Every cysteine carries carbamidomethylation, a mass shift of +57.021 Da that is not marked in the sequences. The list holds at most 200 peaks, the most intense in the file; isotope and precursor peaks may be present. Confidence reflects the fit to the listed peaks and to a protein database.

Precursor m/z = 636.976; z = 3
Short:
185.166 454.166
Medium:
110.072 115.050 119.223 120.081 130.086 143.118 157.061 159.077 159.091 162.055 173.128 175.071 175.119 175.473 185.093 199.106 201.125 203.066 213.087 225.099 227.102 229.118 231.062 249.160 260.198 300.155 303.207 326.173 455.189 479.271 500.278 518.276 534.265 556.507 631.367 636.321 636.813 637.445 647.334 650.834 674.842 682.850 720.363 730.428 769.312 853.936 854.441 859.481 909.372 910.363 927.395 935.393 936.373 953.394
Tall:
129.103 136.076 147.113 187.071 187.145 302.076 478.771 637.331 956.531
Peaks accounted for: y1 147.11, y4 518.28, y5 631.37, y6 730.43, y7 859.48, y8 956.53, y8(2+) 478.77, y16(2+) 853.94, b2 203.07, b8 769.31, b10 953.39, y1-H2O 129.10, y1-NH3 130.09, y4-H2O 500.28, b10-H2O 935.39, a2 175.07, int PEV 326.17, immonium H 110.07, y8(2+) isotope 479.27, y16(2+) isotope 854.44
Likeliest peptide: SDSGDHLGPSPEVLELEK - probable
Mods: none
Molecular formula: C81H129N21O32
Calculated monoisotopic mass: 1907.9113 Da
Explained intensity: 39%
Backbone bonds with an ion: 8 of 17
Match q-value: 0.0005
Observed mass: 1907.906 Da

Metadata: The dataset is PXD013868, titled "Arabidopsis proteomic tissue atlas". This one is from Arabidopsis thaliana. Sample details: strain: Columbia-0; genotype: wild type. Protein cleavage by trypsin. Spectra were acquired by HCD fragmentation; the instrument was Q Exactive HF.